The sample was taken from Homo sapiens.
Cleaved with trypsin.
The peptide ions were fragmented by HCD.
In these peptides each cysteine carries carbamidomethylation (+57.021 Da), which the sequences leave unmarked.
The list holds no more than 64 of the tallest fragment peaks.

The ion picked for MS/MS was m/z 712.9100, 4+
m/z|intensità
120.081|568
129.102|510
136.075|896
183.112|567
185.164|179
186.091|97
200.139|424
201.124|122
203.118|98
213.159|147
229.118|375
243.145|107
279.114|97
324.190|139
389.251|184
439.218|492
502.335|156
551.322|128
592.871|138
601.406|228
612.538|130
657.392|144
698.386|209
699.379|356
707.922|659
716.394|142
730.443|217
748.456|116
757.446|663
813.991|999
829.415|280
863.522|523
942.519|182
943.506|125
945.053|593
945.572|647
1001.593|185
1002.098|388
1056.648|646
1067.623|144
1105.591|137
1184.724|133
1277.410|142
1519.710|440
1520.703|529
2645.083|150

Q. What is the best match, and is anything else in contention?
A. QVLDLFMLYVLVTEKGGLVEVINKK
Match confidence: 0.99

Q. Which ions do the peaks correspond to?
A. 120.081 imm. F; 129.102 y1-18; 136.075 imm. Y; 183.112 int. VT-18; 185.164 int. VL-28; 200.139 a2; 201.124 int. VT; 213.159 int. VL; 229.118 int. LD; 243.145 int. NK; 279.114 int. FM; 324.190 b3-17; 389.251 y3; 439.218 b4-17; 502.335 y4; 551.322 b5-18; 592.871 y11(2+); 601.406 y5; 657.392 y12(2+); 698.386 b6-18; 699.379 b6-17; 707.922 y13(2+); 716.394 b6; 730.443 y6; 748.456 y14-18(2+); 757.446 y14(2+); 813.991 y15(2+); 829.415 b7-18; 863.522 y16(2+); 942.519 b8-18; 943.506 b8-17; 945.053 y17(2+); 1001.593 y18(2+); 1002.098 y18(2+) isotope; 1056.648 y10; 1105.591 b9-18; 1184.724 y11

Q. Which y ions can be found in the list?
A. y3, y4, y5, y6, y10, y11, y12, y13, y14, y15, y16, y17 and y18.

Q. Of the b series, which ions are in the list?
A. b6.